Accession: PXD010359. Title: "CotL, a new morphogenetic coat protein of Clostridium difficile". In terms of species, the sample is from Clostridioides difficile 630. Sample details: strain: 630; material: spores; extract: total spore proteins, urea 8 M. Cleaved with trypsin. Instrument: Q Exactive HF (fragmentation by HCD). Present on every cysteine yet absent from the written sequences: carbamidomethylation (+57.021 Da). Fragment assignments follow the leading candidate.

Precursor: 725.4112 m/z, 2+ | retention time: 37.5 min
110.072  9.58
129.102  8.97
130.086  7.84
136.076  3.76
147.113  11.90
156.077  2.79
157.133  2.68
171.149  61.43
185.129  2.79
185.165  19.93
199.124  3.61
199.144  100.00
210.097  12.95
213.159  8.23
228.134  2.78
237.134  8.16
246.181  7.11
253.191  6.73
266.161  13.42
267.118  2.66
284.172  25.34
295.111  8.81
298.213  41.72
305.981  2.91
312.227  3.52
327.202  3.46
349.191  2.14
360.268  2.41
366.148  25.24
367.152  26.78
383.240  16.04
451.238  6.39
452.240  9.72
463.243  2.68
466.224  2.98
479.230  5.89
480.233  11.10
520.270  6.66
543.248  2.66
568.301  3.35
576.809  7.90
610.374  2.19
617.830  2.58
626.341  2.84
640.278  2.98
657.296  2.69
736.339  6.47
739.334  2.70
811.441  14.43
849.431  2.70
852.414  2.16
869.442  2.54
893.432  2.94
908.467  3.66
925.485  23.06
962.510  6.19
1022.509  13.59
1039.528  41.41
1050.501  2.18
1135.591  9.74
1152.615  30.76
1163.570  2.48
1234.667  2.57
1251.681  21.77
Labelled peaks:
- y1+ +K, 147.113
- y2+ +H, 284.172
- y3+ +V, 383.240
- y7+, 811.441
- y8+ +N, 925.485
- y8++, 463.243
- y9+ +N, 1039.528
- y9++, 520.270
- y10+ +L, 1152.615
- y10++, 576.809
- y11+ +V, 1251.681
- y11++, 626.341
- b2+ +VV, 199.144
- b3+ +V, 298.213
- y1-H2O+, 129.102
- y1-NH3+, 130.086
- y2-H2O+, 266.161
- y8-NH3+, 908.467
- y9-NH3+, 1022.509
- y10-NH3+, 1135.591
- y10-NH3++, 568.301
- y11-NH3++, 617.830
- a2+, 171.149
- internal-VL-CO, 185.165
- internal-VL, 213.159
- internal-LN, 228.134
- internal-VH, 237.134
- internal-VVL, 312.227
- internal-VLN, 327.202
- Imm-H, 110.072
Call: VVVLNNSNNIVHK
Reliability: near certain
PTMs: none; Formula: C63H108N20O19; Share of listed intensity explained: 73%; Bond coverage: 8 of 12; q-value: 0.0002; Protein: CoA enzyme activase (CD630_17690, Q186X9); Protein's organism: Clostridioides difficile